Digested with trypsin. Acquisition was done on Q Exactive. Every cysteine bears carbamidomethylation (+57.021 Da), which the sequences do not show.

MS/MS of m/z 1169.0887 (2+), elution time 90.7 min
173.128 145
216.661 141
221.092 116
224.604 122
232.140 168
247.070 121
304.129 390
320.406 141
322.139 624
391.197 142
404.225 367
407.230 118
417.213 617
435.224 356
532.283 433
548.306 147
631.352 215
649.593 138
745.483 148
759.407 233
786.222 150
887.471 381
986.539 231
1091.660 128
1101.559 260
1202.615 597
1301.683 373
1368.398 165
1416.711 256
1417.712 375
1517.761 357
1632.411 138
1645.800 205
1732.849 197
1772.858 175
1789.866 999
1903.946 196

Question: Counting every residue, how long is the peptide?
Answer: 22 amino acid residues.

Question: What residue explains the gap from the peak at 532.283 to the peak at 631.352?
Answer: Here the gap is 99.069, a match for valine (V) with its residue mass of 99.068.

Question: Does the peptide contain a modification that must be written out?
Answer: No.

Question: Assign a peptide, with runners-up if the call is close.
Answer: GYTLIGSQTDVTDVQQVQATGR
Estimated confidence: 99%

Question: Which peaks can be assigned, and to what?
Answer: 221.092 [b2], 232.140 [y2], 304.129 [b3-18], 322.139 [b3], 404.225 [y4], 407.230 [a4], 417.213 [b4-18], 435.224 [b4], 532.283 [y5], 548.306 [b5], 631.352 [y6], 759.407 [y7], 887.471 [y8], 986.539 [y9], 1101.559 [y10], 1202.615 [y11], 1301.683 [y12], 1416.711 [y13], 1417.712 [y13 isotope], 1517.761 [y14], 1645.800 [y15], 1732.849 [y16], 1772.858 [y17-17], 1789.866 [y17]

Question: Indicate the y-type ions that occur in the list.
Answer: y2, y4, y5, y6, y7, y8, y9, y10, y11, y12, y13, y14, y15, y16 and y17.

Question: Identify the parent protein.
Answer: Fatty acid synthase (FASN, A0A671VFH0), residues 469 to 490.

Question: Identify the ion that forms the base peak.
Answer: m/z 1789.866 = y17; the last 17 residues (GSQTDVTDVQQVQATGR), charge 1+.